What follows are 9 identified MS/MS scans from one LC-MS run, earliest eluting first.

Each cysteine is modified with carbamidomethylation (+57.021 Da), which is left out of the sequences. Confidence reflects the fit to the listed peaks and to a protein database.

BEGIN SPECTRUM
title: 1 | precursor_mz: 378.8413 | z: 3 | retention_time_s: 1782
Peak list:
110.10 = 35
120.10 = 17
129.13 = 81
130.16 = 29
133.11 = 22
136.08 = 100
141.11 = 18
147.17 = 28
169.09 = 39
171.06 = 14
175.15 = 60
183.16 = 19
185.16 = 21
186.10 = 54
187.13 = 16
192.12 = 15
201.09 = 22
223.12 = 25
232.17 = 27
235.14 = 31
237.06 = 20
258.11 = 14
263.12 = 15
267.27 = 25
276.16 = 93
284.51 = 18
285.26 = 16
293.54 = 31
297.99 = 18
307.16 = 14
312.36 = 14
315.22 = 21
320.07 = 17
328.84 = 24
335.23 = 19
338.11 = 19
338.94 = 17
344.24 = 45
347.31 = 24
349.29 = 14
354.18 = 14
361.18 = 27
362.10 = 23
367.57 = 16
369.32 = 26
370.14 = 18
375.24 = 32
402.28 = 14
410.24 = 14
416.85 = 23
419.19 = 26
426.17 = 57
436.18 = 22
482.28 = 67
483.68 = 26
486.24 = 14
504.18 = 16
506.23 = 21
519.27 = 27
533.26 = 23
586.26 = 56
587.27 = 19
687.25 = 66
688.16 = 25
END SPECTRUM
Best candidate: GQVYTCGHGR
Estimated confidence: 0.99
Next best: none
Modifications: only the fixed ones
Chemical formula: C46H71N17O15S
Matched intensity: 35%
Order taken from the database: G1-Q2, V3-Y4
Peak assignments: imm Y at 136.08, y6 at 687.25, y1 at 175.15, y4 at 426.17, y5 at 586.26, b2 at 186.10, y6^2 at 344.24, b2-17 at 169.09, imm H at 110.10, y5^2 at 293.54, y2 at 232.17, y3 at 369.32, y6 13C at 688.16, y5 13C at 587.27

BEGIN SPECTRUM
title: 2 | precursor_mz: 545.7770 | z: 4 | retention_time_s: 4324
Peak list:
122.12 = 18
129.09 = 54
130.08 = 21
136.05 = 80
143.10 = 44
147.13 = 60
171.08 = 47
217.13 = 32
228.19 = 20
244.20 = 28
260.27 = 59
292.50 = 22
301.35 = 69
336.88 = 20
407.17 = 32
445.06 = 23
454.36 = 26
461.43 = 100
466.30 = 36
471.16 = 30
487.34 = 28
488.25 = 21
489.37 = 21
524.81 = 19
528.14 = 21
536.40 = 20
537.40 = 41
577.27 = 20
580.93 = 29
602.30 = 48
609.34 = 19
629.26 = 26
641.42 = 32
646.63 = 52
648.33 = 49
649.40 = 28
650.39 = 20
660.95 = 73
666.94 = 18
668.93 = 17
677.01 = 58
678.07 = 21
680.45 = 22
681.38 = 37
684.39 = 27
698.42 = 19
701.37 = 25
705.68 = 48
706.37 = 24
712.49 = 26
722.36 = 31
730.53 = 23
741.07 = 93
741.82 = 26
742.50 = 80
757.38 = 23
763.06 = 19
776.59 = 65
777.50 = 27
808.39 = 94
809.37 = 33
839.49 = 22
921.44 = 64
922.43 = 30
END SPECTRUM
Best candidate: LHNTYAGASEKETELEFLK
Estimated confidence: 0.98
Next best: none
Modifications: none
Chemical formula: C97H150N24O33
Matched intensity: 27%
Order taken from the database: L1-T4, S9-L15
Peak assignments: y13^2 at 741.07, imm Y at 136.05, y14^2 at 776.59, y1 at 147.13, y2 at 260.27, y11^2 at 677.01, y1-18 at 129.09, b4 at 466.30, y3 at 407.17, b5 at 629.26, y12^2 at 712.49, b7 at 757.38, y4 at 536.40

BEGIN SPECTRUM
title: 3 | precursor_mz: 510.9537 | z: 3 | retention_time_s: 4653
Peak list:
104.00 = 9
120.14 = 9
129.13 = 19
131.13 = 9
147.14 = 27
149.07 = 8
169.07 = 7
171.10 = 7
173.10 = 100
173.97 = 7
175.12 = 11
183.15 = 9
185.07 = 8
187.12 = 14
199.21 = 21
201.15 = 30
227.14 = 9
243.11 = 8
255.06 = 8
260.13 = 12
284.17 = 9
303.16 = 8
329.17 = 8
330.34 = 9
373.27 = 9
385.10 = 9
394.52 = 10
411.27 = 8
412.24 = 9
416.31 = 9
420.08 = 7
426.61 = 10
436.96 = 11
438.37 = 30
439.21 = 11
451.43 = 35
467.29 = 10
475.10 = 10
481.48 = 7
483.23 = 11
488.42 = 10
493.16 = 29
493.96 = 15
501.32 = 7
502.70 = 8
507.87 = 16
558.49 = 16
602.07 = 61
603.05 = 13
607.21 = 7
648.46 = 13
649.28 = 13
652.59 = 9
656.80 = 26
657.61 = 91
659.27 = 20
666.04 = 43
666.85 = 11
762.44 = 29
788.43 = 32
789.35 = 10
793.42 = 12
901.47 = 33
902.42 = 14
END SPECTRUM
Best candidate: SLQSTILENELKR
Estimated confidence: 0.99
Next best: none
Modifications: none
Chemical formula: C65H115N19O23
Matched intensity: 43%
Order taken from the database: S1-L2, S4-T5, N9-E10
Peak assignments: a2 at 173.10, y10^2 at 602.07, y11^2 at 666.04, y7^2 at 451.43, y7 at 901.47, y6 at 788.43, b2 at 201.15, y5 at 659.27, y8^2 at 507.87, y9^2 or b10^2 at 558.49, y7 13C at 902.42, y1 at 175.12, b8^2 at 436.96, y6 13C at 789.35, y3 at 416.31, y5^2 at 330.34, b2-18 at 183.15, b3 at 329.17, y2 at 303.16

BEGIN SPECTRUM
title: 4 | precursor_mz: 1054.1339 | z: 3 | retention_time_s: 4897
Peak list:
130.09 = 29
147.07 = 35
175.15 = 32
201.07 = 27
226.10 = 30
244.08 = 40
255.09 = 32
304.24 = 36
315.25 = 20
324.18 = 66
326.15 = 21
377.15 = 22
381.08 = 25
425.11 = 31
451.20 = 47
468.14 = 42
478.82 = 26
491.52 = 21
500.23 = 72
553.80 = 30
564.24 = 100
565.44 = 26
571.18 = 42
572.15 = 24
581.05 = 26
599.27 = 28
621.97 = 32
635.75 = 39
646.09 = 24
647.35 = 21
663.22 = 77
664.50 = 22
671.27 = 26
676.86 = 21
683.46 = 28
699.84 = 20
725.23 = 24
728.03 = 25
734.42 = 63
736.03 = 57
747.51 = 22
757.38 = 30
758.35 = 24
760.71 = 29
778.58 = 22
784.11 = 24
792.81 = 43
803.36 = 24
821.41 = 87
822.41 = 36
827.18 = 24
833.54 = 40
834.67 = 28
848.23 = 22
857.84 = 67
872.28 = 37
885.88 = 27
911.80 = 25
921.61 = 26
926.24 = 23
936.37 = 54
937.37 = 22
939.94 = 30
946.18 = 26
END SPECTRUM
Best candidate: (-17.03)-QLTPPEGSSKSEQDQAENEGEDSAVLM(+15.99)ER
Estimated confidence: 0.90
Next best: none
Modifications: cyclisation to pyroglutamate on the N-terminus and oxidation on M27
Chemical formula: C127H202N36O56S
Matched intensity: 31%
Order taken from the database: Q1-T3, P4-Q13, D14-E17, N18-E21
Peak assignments: y4 at 564.24, y7 at 821.41, y5 at 663.22, y6 at 734.42, y8 at 936.37, y3 at 451.20, y7 13C at 822.41, y2 at 304.24, y1 at 175.15, y3^2 at 226.10, y12^2 at 683.46, y7-18 at 803.36, y8 13C at 937.37, b3 at 326.15, b13^2 at 676.86

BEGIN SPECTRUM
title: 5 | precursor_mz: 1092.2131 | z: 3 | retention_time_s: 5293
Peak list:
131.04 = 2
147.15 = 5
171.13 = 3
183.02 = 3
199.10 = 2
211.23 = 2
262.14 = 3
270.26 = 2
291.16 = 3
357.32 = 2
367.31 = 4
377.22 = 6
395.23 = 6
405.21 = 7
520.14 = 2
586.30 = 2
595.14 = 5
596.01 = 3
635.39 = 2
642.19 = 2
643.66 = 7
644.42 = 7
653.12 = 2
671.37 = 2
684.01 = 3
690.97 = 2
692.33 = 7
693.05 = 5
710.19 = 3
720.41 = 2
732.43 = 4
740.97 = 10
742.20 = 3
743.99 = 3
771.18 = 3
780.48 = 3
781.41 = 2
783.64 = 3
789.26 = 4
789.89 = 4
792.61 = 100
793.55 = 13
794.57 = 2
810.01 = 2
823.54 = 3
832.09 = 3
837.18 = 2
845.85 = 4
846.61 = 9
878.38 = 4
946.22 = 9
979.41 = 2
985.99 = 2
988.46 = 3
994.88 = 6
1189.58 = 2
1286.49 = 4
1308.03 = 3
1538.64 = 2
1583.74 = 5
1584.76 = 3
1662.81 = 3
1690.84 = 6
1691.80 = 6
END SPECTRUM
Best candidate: KVWLGETSSAYGGGAPLLSNTFAAGFMWLDK
Estimated confidence: 0.90
Next best: none
Modifications: none
Chemical formula: C152H224N36O43S
Matched intensity: 10%
Order taken from the database: K1-S9, A10-N20, T21-F26, M27-L29
Peak assignments: y5 at 692.33, y1 at 147.15, y14-17 at 1583.74, y7-18 at 878.38, y11 at 1286.49, y14-17 13C at 1584.76, y2 at 262.14, b9 at 988.46

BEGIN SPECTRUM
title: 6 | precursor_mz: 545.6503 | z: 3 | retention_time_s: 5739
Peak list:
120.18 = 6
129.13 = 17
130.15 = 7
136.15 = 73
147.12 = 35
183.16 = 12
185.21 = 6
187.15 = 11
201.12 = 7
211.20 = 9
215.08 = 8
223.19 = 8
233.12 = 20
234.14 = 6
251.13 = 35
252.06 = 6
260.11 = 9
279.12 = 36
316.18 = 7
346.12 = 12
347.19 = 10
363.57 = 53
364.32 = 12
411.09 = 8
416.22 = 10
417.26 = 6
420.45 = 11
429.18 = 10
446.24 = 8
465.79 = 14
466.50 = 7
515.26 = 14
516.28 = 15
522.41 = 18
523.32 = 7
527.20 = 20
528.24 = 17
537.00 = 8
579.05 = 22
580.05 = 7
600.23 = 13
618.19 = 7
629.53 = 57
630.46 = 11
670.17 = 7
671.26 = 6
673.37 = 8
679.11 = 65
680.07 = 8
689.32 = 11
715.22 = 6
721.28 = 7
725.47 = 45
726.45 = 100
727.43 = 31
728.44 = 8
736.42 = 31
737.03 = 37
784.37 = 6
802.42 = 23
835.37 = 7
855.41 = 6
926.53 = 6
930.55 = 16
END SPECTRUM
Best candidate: YDVTLLKENLSVIK
Estimated confidence: 0.99
Next best: none
Modifications: none
Chemical formula: C75H127N17O23
Matched intensity: 42%
Order taken from the database: N9-L10, S11-V12
Peak assignments: imm Y at 136.15, y12^2 at 679.11, y11^2 at 629.53, b2 at 279.12, a2 at 251.13, y1 at 147.12, y13^2 at 736.42, y7 at 802.42, y10^2 at 579.05, y9^2 at 522.41, y1-18 at 129.13, y8 at 930.55, y8^2 at 465.79, y4-17 at 429.18, y2 at 260.11, y4 at 446.24, y6 at 673.37

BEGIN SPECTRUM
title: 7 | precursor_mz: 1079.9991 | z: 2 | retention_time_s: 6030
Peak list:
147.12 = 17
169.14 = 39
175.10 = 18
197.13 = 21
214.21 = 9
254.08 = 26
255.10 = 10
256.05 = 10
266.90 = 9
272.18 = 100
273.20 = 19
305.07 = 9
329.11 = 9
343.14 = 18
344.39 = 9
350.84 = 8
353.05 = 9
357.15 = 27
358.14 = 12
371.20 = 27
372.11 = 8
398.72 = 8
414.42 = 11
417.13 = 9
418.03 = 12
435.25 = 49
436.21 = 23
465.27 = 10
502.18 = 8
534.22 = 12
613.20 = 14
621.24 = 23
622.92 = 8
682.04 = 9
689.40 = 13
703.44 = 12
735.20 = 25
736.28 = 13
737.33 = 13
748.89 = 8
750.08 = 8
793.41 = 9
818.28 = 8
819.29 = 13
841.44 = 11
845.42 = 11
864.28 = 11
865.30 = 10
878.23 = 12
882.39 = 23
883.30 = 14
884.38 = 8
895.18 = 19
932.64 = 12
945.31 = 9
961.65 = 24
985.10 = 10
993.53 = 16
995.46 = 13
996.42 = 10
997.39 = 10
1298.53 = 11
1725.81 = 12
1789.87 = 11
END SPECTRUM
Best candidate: SSPVCGSGMTSLLM(+15.99)NSVYPR
Estimated confidence: 0.90
Next best: none
Modifications: oxidation on M14
Chemical formula: C89H147N25O31S3
Matched intensity: 40%
Order taken from the database: S1-V4, C5-L12, M14-N15, P19-R20
Peak assignments: y2 at 272.18, y3 at 435.25, b4 at 371.20, b3-18 at 254.08, y5 at 621.24, y7 at 882.39, y16^2 at 895.18, a4 at 343.14, b2 or y1 at 175.10, a2 at 147.12, y7 13C at 883.30, y8 at 995.46, y4 at 534.22, b9-18 at 845.42, y8 13C at 996.42, y3-18 at 417.13, b4 13C at 372.11

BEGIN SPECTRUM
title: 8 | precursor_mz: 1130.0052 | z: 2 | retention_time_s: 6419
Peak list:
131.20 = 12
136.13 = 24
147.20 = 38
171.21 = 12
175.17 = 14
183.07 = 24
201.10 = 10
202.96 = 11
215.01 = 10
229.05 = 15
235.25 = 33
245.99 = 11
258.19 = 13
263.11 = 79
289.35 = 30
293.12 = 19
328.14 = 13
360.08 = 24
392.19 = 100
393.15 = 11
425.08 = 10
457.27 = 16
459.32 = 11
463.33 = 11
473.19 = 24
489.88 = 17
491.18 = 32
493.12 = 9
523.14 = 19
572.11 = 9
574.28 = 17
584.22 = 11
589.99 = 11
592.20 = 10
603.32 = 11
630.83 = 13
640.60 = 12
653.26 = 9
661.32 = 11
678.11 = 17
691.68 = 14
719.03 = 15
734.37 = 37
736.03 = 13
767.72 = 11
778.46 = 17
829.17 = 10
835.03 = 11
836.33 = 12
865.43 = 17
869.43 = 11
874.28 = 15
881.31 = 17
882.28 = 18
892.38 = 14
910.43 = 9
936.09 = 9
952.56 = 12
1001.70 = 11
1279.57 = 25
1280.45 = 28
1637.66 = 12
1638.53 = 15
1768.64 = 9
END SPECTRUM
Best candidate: VYEVMNEDPETAFCTLANR
Estimated confidence: 0.99
Next best: none
Modifications: only the fixed ones
Chemical formula: C96H147N25O34S2
Matched intensity: 45%
Order taken from the database: V1-Y2, N6-E7, E10-T11, T15-L16, A17-N18
Peak assignments: b3 at 392.19, b2 at 263.11, y6 at 734.37, a2 at 235.25, b4 at 491.18, y11 at 1279.57, y3 at 360.08, b4-18 or y4 at 473.19, imm Y at 136.13, b7 at 865.43, y5 at 574.28, y7 at 881.31, y14 13C at 1638.53, y1 at 175.17, y8 at 952.56, y14 at 1637.66, b3 13C at 393.15, y10^2 at 592.20, y15 or b15-18 at 1768.64

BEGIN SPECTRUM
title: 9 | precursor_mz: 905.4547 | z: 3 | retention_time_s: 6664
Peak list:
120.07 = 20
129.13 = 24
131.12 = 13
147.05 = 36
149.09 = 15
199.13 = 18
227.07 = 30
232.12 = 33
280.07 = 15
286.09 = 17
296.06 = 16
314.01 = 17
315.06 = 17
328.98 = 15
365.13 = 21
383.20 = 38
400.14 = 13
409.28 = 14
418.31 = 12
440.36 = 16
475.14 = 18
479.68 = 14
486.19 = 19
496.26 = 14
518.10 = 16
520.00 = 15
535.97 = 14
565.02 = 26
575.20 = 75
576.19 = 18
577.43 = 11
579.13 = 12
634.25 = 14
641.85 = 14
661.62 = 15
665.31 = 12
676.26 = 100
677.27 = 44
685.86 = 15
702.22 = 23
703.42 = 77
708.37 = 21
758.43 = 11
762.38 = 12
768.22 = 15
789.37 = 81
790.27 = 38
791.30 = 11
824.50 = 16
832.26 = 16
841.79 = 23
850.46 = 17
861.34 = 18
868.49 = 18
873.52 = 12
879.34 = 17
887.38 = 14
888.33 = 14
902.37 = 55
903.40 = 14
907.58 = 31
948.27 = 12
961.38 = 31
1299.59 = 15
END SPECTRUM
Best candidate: GHTLGVSQVCFLPESSLLLTGGNDGR
Estimated confidence: 0.99
Next best: none
Modifications: only the fixed ones
Chemical formula: C116H188N34O39S
Matched intensity: 44%
Order taken from the database: G1-T3, G5-V9, C10-L12, P13-S16, G22-D24, G25-R26
Peak assignments: y7 at 676.26, y8 at 789.37, y6 at 575.20, y9 at 902.37, y7 13C at 677.27, y8 13C at 790.27, y2 at 232.12, y14^2 at 708.37, imm F at 120.07, b9-18 at 861.34, y6 13C at 576.19, b16^2 at 850.46, b9 at 879.34, y5 at 518.10, b9^2 at 440.36, b3 at 296.06, b12 at 1299.59, y9 13C at 903.40, b4 at 409.28, b7-18 at 634.25, b8-18 at 762.38

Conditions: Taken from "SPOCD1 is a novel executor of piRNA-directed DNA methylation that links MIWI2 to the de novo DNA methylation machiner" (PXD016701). The sample was taken from Mus musculus. The sample: material: foetal testis; time: embryonic day 16.5; genotype: wild type; treatment: benzonase; extract: anti-HA immunoprecipitation. The enzyme used for digestion was trypsin. For these measurements the instrument was Orbitrap Fusion Lumos and fragmentation was done by HCD. Low-resolution MS/MS; allow 0.5 m/z on fragment masses.